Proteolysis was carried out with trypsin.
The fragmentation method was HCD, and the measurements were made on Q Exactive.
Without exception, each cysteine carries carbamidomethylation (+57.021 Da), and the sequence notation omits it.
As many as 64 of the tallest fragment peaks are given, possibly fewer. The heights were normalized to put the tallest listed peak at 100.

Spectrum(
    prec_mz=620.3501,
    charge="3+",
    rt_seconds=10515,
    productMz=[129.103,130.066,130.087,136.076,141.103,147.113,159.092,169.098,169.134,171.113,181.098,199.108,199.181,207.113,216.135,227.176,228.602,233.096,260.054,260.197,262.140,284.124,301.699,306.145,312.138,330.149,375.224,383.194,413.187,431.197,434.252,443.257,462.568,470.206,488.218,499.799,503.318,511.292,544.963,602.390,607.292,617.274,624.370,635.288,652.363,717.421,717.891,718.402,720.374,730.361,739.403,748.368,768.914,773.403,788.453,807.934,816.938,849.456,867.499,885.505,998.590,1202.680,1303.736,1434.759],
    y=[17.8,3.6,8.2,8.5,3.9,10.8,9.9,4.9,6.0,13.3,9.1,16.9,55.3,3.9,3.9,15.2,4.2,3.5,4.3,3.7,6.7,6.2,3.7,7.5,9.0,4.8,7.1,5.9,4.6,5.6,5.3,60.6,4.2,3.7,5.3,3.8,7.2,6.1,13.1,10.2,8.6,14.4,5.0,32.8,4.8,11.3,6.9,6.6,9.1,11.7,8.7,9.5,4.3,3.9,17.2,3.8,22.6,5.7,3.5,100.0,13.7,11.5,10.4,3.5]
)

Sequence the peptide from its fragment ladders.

The precursor at m/z 620.3501 with charge 3+ has a neutral mass of 1858.028 Da.

y ladder as read from the C-terminus, with water plus a proton (19.018) as the base:
y1 147.113: +128.095 = K
y2 262.140: +115.027 = D
y3 375.224: +113.084 = L/I
y4 503.318: +128.094 = K
y5 602.390: +99.072 = V
y6 717.421: +115.031 = D
y7 788.453: +71.032 = A
y8 885.505: +97.052 = P
y9 998.590: +113.085 = L/I
y11 1202.680: +204.090 = a gap, perhaps F + G
y12 1303.736: +101.056 = T
y13 1434.759: +131.023 = M
Spacing between the final y ion and MH+: 424.28 = a gap, not read here

Partial sequence: <gap 424.28>MT<gap 204.090>LPADVKLDK. L is written for L/I.

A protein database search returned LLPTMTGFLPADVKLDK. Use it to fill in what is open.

424.28 = LLPT (calculated 424.269)
204.090 = GF (calculated 204.090)
Peptide mass: 1858.027 Da (calculated).

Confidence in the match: high, 99%
Peak annotations: 129.103 (y1-H2O) | 130.087 (y1-NH3) | 141.103 (internal-PA-CO) | 147.113 (y1) | 169.098 (internal-PA) | 171.113 (internal-PT-CO) | 181.098 (internal-PT-H2O) | 199.108 (internal-PT) | 199.181 (a2) | 227.176 (b2) | 233.096 (internal-TM) | 262.140 (y2) | 284.124 (internal-PAD) | 301.699 (y5^2+) | 306.145 (internal-TGF) | 312.138 (internal-PTM-H2O) | 330.149 (internal-PTM) | 375.224 (y3) | 383.194 (internal-PADV) | 431.197 (internal-PTMT) | 434.252 (y8-H2O^2+) | 443.257 (y8^2+) | 488.218 (internal-PTMTG) | 499.799 (y9^2+) | 503.318 (y4) | 511.292 (internal-PADVK) | 544.963 (y15^3+) | 602.390 (y5) | 624.370 (internal-PADVKL) | 635.288 (internal-PTMTGF) | 652.363 (y12^2+) | 717.421 (y6) | 717.891 (y13^2+) | 788.453 (y7) | 807.934 (y15-H2O^2+) | 816.938 (y15^2+) | 867.499 (y8-H2O) | 885.505 (y8) | 998.590 (y9) | 1202.680 (y11) | 1303.736 (y12) | 1434.759 (y13)